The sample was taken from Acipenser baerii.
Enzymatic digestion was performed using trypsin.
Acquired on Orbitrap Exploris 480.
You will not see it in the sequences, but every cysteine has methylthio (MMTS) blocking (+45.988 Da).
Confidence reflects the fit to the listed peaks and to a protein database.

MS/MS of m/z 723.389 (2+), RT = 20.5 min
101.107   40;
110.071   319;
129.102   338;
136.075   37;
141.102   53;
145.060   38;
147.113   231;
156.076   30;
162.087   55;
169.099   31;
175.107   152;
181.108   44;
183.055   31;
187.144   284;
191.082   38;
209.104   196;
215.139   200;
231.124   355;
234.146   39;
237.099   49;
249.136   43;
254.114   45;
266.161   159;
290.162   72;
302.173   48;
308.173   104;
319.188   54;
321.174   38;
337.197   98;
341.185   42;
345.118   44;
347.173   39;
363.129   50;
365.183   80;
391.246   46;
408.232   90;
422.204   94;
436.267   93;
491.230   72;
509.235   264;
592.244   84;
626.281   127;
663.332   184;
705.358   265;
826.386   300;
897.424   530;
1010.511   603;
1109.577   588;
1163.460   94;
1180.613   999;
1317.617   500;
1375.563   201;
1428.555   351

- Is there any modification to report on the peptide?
  Negative.

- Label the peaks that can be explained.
  y7 (826.39), y8 (897.42), y9 (1010.51), y10 (1109.58), y11 (1180.61), b2 (266.16), b3 (337.20), b4 (436.27), b2-NH3 (249.14), b3-H2O (319.19), a1 (101.11), internal GS (145.06), internal HA-CO (181.11), internal HA (209.10), internal HAV (308.17), imm(H) (110.07), imm(Y) (136.08)

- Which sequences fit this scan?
  1. KHAVLAYGSMVNR, probability 0.99

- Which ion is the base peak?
  The peak at m/z 1180.613 is the ion y11, which here means the last 11 residues (AVLAYGSMVNR), charge 1+.

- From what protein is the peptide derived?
  Vitellogenin (EOD39_13742, A0A662YPA3, Acipenser ruthenus), residues 391 to 403 (not unique: other genes encoding it, 3).

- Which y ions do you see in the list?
  y7, y8, y9, y10 and y11.